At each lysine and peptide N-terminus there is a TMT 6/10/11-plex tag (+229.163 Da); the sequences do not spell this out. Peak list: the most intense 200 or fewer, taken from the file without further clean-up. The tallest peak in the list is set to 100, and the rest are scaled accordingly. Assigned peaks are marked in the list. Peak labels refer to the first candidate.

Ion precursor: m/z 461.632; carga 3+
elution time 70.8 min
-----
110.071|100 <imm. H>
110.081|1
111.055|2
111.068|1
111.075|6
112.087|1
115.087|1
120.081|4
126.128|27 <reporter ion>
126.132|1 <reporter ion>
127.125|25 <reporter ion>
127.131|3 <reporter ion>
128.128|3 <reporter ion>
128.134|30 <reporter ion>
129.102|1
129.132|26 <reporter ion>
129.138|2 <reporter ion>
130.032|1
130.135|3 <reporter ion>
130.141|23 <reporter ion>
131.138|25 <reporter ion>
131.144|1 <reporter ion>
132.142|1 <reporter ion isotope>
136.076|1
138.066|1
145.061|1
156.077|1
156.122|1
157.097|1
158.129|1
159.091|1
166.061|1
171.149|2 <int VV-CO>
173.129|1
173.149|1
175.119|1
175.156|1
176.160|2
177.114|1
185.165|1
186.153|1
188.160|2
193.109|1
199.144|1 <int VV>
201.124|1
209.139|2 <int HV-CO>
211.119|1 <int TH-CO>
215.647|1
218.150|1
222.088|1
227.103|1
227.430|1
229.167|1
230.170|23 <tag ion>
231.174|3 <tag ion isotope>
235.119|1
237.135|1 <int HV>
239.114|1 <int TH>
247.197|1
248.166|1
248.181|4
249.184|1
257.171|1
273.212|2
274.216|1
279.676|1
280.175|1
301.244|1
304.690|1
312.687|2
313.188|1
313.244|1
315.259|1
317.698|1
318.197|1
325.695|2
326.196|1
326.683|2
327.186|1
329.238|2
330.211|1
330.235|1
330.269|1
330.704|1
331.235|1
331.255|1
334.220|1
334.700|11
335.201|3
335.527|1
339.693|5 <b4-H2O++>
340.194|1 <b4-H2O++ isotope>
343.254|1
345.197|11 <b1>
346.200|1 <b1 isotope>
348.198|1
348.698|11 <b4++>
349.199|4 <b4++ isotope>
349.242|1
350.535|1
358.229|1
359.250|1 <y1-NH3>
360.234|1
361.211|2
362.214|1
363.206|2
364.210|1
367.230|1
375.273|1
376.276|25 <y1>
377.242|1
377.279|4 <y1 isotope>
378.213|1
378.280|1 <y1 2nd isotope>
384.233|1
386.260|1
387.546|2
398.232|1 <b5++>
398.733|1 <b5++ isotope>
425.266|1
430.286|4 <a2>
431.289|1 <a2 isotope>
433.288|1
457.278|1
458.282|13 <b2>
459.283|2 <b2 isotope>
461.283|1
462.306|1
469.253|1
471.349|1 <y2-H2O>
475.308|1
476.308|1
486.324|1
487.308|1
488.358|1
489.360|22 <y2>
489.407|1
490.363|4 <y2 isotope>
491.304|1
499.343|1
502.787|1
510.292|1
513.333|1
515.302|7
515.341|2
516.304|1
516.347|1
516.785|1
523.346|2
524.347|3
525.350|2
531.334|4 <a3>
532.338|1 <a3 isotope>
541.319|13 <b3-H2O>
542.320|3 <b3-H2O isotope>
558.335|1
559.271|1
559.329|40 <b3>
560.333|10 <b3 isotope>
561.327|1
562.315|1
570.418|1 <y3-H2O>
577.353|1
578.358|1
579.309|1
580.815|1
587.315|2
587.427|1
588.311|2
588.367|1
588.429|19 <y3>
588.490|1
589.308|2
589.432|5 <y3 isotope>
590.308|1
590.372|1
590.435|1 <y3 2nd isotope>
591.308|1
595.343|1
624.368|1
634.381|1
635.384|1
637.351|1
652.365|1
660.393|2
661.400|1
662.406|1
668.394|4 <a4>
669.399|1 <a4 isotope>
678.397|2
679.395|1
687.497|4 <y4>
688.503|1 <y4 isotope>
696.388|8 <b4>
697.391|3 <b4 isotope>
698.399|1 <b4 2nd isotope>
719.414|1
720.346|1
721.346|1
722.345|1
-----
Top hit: DITHVVLK, probability 99%
Modified residues: only the fixed ones | Molecular formula: C58[13C]8H113N13[15N]2O16 | Monoisotopic mass: 1381.8699 Da | Bond coverage: 7 of 7 | Protein: Non-receptor tyrosine-protein kinase TYK2 (TYK2, P29597) | Protein positions: 382-389 | Observed mass: 1381.874 Da

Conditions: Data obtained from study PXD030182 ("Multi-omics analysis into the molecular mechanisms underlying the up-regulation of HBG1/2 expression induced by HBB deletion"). This one is from Homo sapiens. Sample details: strain: HUDEP2; material: cells; mixed conditions: wild type and HBB knockout. Cleaved with trypsin. Acquisition: HCD on LTQ Orbitrap.